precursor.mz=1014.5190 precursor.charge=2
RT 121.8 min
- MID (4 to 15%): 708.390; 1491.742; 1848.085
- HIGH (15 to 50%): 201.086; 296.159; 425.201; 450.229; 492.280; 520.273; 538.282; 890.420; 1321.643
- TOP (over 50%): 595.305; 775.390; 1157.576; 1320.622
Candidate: [Gln->pyro-Glu]-QLAELGIYPAVDPLDSTSR
Confidence: 0.99
Alternative assignments: -
Mods: cyclisation to pyroglutamate on the N-terminus; Molecular formula: C90H142N22O31; Calculated mass: 2027.0211 Da; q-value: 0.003; Precursor neutral mass: 2027.023 Da; Order not shown by the fragments: Q1-A3, P9-V11, P13-D15, S16-R19
Interpreted peaks:
- int AE, 201.086
- b3, 296.159
- b4, 425.201
- y4, 450.229
- b5-H2O, 520.273
- b5, 538.282
- b6, 595.305
- b7, 708.390
- y7, 775.390
- y8, 890.420
- y11, 1157.576

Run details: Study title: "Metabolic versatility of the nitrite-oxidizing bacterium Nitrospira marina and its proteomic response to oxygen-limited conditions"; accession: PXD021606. Taxonomy: Nitrospira marina Nb-295. Recorded for this sample: strain: Nb-295; material: cells. Proteolysis: trypsin. Measurements were performed with Q Exactive as the instrument.